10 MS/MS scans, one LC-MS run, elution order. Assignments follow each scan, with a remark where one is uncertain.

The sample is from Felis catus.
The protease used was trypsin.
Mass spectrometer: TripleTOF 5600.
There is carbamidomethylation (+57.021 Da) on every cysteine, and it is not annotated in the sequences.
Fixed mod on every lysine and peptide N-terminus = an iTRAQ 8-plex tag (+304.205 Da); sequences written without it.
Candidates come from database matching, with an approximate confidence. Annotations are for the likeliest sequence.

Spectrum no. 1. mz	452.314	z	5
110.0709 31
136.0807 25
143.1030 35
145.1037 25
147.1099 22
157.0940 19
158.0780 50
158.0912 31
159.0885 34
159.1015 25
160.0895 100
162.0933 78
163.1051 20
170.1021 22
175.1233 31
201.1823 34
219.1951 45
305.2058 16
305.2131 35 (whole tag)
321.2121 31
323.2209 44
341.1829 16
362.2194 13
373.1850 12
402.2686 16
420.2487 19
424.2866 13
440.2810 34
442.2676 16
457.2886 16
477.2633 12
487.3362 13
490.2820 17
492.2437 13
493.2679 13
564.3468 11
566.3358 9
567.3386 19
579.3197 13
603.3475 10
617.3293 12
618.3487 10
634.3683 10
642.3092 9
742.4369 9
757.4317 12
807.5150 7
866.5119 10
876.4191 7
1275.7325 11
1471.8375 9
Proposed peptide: VLQKKAILK 45%

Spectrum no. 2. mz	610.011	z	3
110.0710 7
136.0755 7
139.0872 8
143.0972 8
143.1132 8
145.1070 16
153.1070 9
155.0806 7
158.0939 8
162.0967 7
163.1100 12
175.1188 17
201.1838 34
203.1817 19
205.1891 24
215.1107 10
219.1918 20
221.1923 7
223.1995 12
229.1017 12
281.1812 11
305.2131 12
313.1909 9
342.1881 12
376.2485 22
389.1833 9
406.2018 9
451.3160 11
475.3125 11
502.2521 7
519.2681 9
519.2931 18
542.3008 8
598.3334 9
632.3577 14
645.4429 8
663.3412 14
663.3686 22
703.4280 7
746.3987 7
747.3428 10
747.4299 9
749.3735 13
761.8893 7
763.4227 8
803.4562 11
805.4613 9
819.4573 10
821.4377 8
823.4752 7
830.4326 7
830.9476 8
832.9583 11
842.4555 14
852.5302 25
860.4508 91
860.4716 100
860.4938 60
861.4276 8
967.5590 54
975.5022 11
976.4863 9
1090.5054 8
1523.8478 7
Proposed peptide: no confident match

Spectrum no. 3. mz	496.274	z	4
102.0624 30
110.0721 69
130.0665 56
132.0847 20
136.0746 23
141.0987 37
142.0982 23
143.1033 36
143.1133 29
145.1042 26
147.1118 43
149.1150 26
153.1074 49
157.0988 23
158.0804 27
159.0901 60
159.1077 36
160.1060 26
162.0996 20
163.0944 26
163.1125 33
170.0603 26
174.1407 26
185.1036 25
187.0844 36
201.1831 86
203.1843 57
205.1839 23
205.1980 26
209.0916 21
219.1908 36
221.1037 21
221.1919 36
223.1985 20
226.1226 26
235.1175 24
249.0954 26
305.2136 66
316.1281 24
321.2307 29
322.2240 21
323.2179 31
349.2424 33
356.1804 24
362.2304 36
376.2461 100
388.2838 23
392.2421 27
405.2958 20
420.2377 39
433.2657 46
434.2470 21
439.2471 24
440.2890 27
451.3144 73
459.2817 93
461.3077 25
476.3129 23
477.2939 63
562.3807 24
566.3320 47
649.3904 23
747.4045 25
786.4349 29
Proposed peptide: no confident match

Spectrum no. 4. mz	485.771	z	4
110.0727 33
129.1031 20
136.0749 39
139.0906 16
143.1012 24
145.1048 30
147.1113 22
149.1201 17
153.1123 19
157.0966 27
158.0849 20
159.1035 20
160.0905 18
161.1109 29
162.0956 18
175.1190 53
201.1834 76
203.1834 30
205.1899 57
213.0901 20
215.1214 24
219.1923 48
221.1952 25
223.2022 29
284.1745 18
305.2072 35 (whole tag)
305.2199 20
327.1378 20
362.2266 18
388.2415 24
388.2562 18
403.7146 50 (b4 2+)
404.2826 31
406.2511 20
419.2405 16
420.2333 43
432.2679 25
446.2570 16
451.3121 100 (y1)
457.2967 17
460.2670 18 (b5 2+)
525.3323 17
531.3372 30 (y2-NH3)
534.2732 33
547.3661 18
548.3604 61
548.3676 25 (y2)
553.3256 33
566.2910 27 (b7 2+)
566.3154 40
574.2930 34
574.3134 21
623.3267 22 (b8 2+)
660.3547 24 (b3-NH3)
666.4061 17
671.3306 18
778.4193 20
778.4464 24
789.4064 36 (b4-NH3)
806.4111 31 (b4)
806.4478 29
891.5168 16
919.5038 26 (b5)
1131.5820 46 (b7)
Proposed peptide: SREELPDNFPK 80%

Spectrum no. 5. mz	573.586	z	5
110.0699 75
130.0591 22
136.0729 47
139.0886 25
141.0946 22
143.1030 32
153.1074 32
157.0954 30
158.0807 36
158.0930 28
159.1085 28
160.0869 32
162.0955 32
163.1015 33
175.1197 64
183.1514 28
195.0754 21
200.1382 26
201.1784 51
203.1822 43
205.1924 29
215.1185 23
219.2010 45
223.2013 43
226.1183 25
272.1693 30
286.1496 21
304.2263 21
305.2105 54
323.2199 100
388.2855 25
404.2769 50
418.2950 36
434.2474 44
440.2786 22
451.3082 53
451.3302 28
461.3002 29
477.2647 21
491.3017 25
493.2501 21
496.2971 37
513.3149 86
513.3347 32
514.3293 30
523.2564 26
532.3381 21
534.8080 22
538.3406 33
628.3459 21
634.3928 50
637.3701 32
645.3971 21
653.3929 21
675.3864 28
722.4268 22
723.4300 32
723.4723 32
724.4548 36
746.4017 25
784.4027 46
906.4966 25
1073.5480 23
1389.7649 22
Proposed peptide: unknown

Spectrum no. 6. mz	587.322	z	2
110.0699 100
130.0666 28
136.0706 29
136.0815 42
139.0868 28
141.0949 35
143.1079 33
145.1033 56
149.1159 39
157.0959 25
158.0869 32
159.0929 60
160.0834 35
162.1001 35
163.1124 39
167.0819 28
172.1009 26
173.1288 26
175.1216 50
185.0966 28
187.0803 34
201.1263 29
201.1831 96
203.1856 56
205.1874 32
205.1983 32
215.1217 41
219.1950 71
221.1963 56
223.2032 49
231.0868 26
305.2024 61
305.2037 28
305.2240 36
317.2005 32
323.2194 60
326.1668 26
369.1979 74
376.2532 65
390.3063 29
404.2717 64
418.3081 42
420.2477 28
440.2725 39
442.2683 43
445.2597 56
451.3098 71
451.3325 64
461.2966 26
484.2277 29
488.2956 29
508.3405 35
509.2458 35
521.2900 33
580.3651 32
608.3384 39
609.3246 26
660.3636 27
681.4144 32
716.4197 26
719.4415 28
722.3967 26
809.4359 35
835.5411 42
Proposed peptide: unidentified

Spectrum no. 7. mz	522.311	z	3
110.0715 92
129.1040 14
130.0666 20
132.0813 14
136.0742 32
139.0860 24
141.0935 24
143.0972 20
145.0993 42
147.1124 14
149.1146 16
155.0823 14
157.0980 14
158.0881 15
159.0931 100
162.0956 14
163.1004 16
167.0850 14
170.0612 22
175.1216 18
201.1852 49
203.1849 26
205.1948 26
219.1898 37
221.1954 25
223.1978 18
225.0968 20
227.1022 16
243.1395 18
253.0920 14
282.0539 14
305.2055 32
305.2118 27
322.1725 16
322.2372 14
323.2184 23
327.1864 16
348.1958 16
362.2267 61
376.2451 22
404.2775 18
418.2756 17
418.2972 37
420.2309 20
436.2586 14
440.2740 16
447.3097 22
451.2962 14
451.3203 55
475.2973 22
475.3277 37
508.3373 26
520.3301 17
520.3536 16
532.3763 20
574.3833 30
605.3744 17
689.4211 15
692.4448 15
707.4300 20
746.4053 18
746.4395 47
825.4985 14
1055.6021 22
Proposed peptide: unidentified

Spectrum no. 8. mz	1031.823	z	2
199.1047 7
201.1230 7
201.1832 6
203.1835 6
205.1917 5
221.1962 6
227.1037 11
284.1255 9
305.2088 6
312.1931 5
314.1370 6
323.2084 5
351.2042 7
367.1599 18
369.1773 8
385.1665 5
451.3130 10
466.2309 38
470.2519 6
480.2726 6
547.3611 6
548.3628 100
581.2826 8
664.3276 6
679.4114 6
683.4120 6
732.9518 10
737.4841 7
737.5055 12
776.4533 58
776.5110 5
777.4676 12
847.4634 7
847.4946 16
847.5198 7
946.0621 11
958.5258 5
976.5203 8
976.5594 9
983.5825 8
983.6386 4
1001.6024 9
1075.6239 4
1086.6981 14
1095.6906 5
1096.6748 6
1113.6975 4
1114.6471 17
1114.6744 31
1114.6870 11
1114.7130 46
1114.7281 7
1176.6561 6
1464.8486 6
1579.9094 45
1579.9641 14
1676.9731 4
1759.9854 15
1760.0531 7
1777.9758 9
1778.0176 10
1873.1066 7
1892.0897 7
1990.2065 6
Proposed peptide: none found

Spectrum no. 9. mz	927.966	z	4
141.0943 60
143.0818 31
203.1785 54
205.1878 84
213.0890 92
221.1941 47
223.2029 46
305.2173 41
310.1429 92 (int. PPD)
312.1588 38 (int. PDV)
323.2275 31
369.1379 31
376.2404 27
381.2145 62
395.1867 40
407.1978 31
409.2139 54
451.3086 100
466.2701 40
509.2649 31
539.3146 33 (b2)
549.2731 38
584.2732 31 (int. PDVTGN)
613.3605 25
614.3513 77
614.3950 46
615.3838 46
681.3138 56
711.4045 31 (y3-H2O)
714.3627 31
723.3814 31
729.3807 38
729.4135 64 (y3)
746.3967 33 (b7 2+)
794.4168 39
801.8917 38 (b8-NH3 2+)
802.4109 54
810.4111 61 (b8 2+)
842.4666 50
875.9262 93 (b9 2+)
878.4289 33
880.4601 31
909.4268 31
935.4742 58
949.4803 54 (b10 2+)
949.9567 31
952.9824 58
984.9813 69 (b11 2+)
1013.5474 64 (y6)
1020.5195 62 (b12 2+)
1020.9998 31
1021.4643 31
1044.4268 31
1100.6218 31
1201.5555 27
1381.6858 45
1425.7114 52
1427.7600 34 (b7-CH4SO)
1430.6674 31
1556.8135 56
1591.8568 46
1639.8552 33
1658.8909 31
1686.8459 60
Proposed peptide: FSKEEM(+15.99)DQMFAAFPPDVTGNLDYK 85% / FSKEEMDQM(+15.99)FAAFPPDVTGNLDYK 5%
Calculated mass: 3707.8619 Da
Share of listed intensity explained: 27%

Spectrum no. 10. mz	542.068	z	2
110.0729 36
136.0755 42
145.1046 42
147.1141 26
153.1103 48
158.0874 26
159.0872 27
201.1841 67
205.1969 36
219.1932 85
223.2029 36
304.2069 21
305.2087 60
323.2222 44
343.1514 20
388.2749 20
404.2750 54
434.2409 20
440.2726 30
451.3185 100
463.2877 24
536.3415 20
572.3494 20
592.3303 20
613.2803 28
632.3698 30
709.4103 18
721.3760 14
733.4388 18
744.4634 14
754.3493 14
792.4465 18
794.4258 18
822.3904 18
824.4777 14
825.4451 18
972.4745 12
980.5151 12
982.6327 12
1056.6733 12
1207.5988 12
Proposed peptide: not identified